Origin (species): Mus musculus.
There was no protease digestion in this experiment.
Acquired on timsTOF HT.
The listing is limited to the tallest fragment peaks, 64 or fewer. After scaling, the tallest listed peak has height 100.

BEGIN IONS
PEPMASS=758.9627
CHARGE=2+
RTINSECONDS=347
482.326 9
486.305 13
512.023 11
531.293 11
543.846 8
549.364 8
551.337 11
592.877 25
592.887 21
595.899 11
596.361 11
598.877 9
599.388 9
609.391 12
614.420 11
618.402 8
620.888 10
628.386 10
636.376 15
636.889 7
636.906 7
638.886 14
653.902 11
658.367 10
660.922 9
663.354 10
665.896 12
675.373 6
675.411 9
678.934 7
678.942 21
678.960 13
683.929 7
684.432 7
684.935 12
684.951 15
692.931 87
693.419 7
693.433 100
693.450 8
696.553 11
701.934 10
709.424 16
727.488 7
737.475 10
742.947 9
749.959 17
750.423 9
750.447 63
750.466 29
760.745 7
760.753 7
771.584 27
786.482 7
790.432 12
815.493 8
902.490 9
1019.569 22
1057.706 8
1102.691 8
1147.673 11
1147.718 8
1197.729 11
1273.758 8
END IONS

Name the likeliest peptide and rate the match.
VAAKKTKKSLESIN
Probability correct: 99%

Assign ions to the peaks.
592.877 [b11 2+], 599.388 [b6], 683.929 [b13-H2O 2+], 684.432 [b13-H2O 2+ isotope], 684.935 [b13-H2O 2+ 2nd isotope], 692.931 [b13 2+], 693.433 [b13 2+ isotope], 709.424 [y13 2+], 727.488 [b7], 749.959 [parent-H2O 2+], 750.447 [parent-NH3 2+], 750.466 [parent-H2O 2+ isotope], 790.432 [y7], 1019.569 [y9], 1147.673 [y10]